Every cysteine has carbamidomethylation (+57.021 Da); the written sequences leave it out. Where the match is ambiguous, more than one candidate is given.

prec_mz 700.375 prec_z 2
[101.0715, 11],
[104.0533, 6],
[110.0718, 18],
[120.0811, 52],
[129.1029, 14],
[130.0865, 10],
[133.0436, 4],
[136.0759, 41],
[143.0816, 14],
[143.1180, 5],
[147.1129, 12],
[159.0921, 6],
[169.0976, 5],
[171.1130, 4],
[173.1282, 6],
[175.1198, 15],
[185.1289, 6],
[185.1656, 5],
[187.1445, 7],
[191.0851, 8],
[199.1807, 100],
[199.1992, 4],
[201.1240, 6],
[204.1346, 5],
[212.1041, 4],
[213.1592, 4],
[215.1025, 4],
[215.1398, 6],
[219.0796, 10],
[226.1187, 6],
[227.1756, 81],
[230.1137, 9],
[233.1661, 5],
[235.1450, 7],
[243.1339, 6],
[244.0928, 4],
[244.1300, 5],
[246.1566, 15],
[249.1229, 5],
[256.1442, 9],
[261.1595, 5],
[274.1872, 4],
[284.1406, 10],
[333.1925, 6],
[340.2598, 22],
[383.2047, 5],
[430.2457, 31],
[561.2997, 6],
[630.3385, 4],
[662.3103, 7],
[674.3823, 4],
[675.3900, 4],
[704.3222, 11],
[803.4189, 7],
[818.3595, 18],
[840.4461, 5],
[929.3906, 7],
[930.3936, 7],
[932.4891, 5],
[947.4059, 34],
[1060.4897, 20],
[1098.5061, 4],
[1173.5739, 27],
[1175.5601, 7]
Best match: IILIENGGCPWK
Probability correct: 99%
Chemical formula: C64H102N16O17S
Theoretical neutral mass: 1398.7330 Da
Share of listed intensity explained: 55%
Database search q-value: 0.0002
Precursor neutral mass: 1398.735 Da
Ions assigned: a2 at 199.1807, b2 at 227.1756, y8 at 947.4059, y3 at 430.2457, y10 at 1173.5739, b3 at 340.2598, y9 at 1060.4897, y7 at 818.3595, y1-H2O at 129.1029, y1 at 147.1129, y6 at 704.3222, y1-NH3 at 130.0865, int PW at 284.1406, int PW-CO at 256.1442, y8-H2O iso1 at 930.3936, y8-H2O at 929.3906, int IE-CO at 215.1398, int IE at 243.1339, imm W at 159.0921, y2 at 333.1925, int EN at 244.0928, imm C(cam) at 133.0436

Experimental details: Proteolytic enzyme: trypsin. Fragment ions were generated by HCD.